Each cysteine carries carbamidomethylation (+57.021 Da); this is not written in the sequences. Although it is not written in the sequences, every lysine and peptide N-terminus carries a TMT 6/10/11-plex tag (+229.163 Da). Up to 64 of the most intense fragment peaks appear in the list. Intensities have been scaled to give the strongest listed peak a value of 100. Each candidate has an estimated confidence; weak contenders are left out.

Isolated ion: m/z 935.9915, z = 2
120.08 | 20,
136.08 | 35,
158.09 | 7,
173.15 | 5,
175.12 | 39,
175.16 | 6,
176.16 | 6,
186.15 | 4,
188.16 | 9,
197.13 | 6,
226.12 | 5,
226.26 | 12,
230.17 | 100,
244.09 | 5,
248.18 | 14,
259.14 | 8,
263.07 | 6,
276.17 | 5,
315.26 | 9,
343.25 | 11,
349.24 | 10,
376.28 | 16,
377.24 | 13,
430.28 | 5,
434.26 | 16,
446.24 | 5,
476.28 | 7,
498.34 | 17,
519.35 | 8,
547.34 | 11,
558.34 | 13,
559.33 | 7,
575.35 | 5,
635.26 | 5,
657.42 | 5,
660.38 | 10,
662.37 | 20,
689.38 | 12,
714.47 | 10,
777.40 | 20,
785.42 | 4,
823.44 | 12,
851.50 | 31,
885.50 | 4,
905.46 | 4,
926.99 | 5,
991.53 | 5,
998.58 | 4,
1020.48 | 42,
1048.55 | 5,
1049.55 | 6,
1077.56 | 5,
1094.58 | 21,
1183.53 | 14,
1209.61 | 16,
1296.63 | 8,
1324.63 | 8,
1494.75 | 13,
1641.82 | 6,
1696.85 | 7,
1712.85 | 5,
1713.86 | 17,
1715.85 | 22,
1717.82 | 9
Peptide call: FGIDDQDYLVSLTR, very strong, 99%
Calculated monoisotopic mass: 1869.9675 Da | Mass error: +0.5 ppm | Share of listed intensity explained: 63% | Bonds covered: 12 of 13 | Protein match: Phosphatidylinositol 5-phosphate 4-kinase type-2 gamma (PIP4K2C, Q8TBX8) | Protein positions: 115-128 | Species: Homo sapiens | Measured neutral mass: 1869.968 Da | Residues the ladder does not order: S11-L12
Identified fragments:
* 120.08 = imm F
* 136.08 = imm Y
* 158.09 = y(1)-NH3
* 175.12 = y(1)
* 230.17 = cleaved tag
* 244.09 = int. DQ
* 259.14 = y(2)-NH3
* 276.17 = y(2)
* 349.24 = a(1)
* 377.24 = b(1)
* 434.26 = b(2)
* 476.28 = y(4)
* 519.35 = a(3)
* 547.34 = b(3)
* 575.35 = y(5)
* 662.37 = b(4)
* 777.40 = b(5)
* 851.50 = y(7)
* 905.46 = b(6)
* 926.99 = p-H2O++
* 1020.48 = b(7)
* 1077.56 = y(9)-NH3
* 1094.58 = y(9)
* 1183.53 = b(8)
* 1209.61 = y(10)
* 1296.63 = b(9)
* 1324.63 = y(11)
* 1494.75 = y(13)
* 1696.85 = b(13)

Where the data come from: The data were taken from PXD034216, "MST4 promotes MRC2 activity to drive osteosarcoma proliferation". Sample from Homo sapiens. Sample details: strain: SaOS-2; material: osteosarcoma cells; tmt mix: MST4 overexpression and empty vector control, three replicates each. Protein digestion was performed with trypsin. Measured on Orbitrap Fusion (HCD).